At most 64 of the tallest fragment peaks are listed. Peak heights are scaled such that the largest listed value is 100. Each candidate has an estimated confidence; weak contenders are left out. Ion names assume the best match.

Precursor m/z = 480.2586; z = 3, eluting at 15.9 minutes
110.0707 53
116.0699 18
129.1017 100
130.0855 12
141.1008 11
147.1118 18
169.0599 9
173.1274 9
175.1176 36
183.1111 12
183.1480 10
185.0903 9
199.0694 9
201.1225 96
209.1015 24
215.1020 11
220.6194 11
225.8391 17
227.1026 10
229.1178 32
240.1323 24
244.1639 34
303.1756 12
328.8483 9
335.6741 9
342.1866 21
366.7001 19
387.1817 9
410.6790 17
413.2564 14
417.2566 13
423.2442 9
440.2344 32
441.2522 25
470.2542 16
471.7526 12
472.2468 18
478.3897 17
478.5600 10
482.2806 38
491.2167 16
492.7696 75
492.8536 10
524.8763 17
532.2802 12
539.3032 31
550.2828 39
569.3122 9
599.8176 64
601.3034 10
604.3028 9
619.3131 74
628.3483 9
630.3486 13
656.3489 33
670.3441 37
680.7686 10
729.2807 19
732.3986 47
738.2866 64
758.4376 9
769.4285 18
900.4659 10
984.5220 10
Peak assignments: 175.12 [y1], 303.18 [y2], 440.23 [y3], 220.62 [y3^2], 539.30 [y4], 670.34 [y5], 335.67 [y5^2], 342.19 [b2], 441.25 [b3], 569.31 [b4], 656.35 [b5], 769.43 [b6], 900.47 [b7], 423.24 [b3-H2O], 413.26 [a3], 628.35 [a5], 110.07 [immonium H]
Assignment: [+57.0215]-RQVQSLMVHQR 0.45

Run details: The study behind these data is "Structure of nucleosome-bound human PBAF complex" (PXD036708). The sample under study is from Homo sapiens. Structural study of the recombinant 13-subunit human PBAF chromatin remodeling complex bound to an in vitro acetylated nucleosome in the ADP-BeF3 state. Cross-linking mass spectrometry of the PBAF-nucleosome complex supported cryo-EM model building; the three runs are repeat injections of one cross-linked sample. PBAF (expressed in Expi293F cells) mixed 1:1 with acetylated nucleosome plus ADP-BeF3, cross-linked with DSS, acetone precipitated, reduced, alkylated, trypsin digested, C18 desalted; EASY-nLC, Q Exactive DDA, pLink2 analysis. Experimental condition: strain: Expi293F; material: purified recombinant PBAF complex bound to acetylated nucleosome; treatment: DSS cross-linking with ADP-BeF3. Enzymatic digestion was performed using trypsin. Fragmentation was carried out by HCD, with Q Exactive as the instrument.